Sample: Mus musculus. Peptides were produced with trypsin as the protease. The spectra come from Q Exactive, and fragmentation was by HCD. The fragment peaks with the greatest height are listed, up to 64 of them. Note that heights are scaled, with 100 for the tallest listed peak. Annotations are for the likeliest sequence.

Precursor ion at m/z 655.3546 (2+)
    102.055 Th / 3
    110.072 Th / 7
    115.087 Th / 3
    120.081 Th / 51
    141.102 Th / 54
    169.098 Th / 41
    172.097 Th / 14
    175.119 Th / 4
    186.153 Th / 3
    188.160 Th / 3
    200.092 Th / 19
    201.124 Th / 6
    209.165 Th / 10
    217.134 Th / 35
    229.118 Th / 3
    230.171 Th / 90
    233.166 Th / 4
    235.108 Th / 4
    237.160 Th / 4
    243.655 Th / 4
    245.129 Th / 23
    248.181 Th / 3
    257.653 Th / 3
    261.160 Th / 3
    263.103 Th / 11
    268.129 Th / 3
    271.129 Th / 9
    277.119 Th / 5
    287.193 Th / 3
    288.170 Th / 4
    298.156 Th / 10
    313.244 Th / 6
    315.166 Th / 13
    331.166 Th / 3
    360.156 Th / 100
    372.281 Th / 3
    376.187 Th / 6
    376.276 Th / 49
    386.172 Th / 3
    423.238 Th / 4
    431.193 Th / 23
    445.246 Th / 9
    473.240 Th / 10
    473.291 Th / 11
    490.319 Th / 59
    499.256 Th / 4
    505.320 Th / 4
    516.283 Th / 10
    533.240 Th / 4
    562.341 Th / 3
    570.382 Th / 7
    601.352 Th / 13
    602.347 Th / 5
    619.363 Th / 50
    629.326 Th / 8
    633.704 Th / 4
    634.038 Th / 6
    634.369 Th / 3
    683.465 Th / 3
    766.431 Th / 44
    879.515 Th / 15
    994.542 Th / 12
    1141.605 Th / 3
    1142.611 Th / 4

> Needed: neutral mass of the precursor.
1308.695 Da = 2 × (m/z − 1.00728).

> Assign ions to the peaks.
376.28	y1
490.32	y2
619.36	y3
766.43	y4
879.52	y5
994.54	y6
1141.61	y7
169.10	b2
431.19	b4
473.29	y2-NH3
601.35	y3-H2O
298.16	b3-H2O
141.10	a2
288.17	a3
201.12	int(DL-CO)
217.13	int(PF-CO)
229.12	int(DL)
233.17	int(LF-CO)
235.11	int(FD-CO)
245.13	int(PF)
261.16	int(LF)
263.10	int(FD)
277.12	int(FE)
360.16	int(PFD)
376.19	int(FDL)
473.24	int(PFDL)
102.06	E immonium
120.08	F immonium
230.17	tag ion
1142.61	y7 iso1

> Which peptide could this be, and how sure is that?
APFDLFENK(+229.16) - firm, 99%

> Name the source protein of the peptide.
Heat shock protein HSP 90-beta (Hsp90ab1, P11499), residues 339 to 347.